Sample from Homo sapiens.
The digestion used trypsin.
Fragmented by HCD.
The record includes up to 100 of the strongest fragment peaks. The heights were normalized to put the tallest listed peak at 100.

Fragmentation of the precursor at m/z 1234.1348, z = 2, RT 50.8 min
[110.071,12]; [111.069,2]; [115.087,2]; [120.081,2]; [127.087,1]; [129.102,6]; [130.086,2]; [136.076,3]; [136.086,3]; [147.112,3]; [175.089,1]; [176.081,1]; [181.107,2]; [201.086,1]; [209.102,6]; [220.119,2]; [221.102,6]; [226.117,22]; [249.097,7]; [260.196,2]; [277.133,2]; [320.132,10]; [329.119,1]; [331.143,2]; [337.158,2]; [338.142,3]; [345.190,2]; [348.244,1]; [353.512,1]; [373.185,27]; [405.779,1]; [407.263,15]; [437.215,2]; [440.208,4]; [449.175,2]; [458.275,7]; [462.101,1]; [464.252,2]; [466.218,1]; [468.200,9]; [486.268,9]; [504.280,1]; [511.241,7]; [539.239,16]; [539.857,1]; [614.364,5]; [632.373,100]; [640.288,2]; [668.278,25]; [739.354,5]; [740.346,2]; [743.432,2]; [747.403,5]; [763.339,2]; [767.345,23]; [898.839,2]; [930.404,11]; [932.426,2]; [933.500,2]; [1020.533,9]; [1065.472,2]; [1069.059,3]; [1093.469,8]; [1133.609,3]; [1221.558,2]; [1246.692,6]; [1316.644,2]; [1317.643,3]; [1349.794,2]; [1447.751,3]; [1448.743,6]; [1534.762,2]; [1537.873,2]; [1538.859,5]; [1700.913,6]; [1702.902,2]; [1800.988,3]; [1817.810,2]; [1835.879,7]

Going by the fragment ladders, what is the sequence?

The precursor's neutral mass is 2466.255 Da, given m/z 1234.1348 and charge 2+.

Start at 19.018 (water plus a proton) and follow the y series from the C-terminus:
y1 147.112: +128.094 = K
y2 260.196: +113.084 = L/I
y3 407.263: +147.067 = F
y5 632.373: +225.110 = tentatively P + Q, order unknown
y6 747.403: +115.030 = D
y? 933.500: +186.097 = tentatively W, or S + V, order unknown
y? 1020.533: +87.033 = S
y? 1133.609: +113.076 = L/I
y? 1246.692: +113.083 = L/I
y? 1700.913: +454.221 = an unresolved gap
Interval from the last y ion to the full peptide (MH+): 766.35 = an unresolved gap

Here is the b series, read from the N-terminus and starting from a proton (1.007):
b? 331.143: +330.136 = an unresolved gap
b? 468.200: +137.057 = H
b? 539.239: +71.039 = A
b? 668.278: +129.039 = E
b? 767.345: +99.067 = V
b? 930.404: +163.059 = Y
b? 1093.469: +163.065 = Y
b? 1221.558: +128.089 = K
b? 1534.762: +313.204 = an unresolved gap
b? 1835.879: +301.117 = tentatively D + W, order unknown

These singly charged ions give only part of the sequence: <gap 330.136>HAEVYYKLLS<gap 186.097>D<gap 225.110>FLK. Leu and Ile weigh the same, so both are written L.

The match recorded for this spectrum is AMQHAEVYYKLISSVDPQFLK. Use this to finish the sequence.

330.136 Da is AMQ, whose residues add up to 330.136.
186.097 Da is SV, whose residues add up to 186.100.
225.110 Da is PQ, whose residues add up to 225.111.
The whole peptide comes to 2466.262 Da, against 2466.255 measured.

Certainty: very high, 99%
Ion assignments: y1 at 147.112; y2 at 260.196; y3 at 407.263; y5 at 632.373; y6 at 747.403; y8 at 933.500; y9 at 1020.533; y10 at 1133.609; y11 at 1246.692; y13 at 1537.873; y14 at 1700.913; y18(2+) at 1069.059; b3 at 331.143; b4 at 468.200; b5 at 539.239; b6 at 668.278; b7 at 767.345; b8 at 930.404; b9 at 1093.469; b10 at 1221.558; b12 at 1447.751; b13 at 1534.762; b16 at 1835.879; y1-18 at 129.102; y1-17 at 130.086; b11-18 at 1316.644; b11-17 at 1317.643; a2 at 175.089; a4 at 440.208; a5 at 511.241; a7 at 739.354; a9 at 1065.472; int HA-28 at 181.107; int AE at 201.086; int HA at 209.102; int PQ at 226.117; int HAE-18 at 320.132; int QHA at 337.158; int HAE at 338.142; int PQF at 373.185; int HAEV at 437.215; int PQFL at 486.268; immonium H at 110.071; immonium F at 120.081; immonium Y at 136.076